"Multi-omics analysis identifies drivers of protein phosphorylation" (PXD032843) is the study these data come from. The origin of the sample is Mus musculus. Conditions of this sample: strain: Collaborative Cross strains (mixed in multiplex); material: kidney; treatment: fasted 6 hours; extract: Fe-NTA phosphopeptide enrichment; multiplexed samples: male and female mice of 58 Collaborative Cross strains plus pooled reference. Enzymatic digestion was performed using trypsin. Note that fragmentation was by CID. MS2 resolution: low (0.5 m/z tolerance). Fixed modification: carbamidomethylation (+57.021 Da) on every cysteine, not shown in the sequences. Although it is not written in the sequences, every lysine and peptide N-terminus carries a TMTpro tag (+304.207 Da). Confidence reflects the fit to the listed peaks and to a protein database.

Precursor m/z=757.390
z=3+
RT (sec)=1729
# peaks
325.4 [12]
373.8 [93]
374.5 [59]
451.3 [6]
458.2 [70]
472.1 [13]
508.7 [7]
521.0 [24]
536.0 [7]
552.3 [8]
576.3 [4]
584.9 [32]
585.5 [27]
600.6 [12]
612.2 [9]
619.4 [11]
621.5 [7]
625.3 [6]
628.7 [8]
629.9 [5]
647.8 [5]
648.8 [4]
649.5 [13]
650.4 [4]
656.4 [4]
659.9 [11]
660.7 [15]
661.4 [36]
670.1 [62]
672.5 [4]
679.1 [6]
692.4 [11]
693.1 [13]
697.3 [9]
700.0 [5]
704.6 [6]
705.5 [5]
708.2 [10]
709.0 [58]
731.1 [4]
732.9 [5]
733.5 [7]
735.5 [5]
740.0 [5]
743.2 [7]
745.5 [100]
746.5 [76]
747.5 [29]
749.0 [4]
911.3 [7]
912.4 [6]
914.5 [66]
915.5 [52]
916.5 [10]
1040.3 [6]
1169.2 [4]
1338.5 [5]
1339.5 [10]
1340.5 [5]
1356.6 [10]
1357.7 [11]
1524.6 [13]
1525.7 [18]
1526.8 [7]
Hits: {"S[+79.9663]PPSSAEQSTPAPPTK": 0.75, "SPPSS[+79.9663]AEQSTPAPPTK": 0.10, "SPPS[+79.9663]SAEQSTPAPPTK": 0.10}
Positional isomers that this scan does not fully resolve.
Protein's organism: Mus musculus
Observed mass: 2269.148 Da
Peak labels (first sequence): y1 +K at 451.3; y2 +T at 552.3; y3 +P at 649.5; y3²⁺ at 325.4; y4 +P at 746.5; y4²⁺ at 373.8; y6 +PA at 914.5; b1 +S[+79.9663] at 472.1; b6 at 911.3; b7 +E at 1040.3; b7²⁺ at 521.0; b8²⁺ +Q at 584.9; b10 +ST at 1356.6; b12 +PA at 1524.6; b8-H3PO4²⁺ at 536.0; b9-H2O²⁺ at 619.4; b10-H2O at 1338.5; y3+i at 650.4; y4+i at 747.5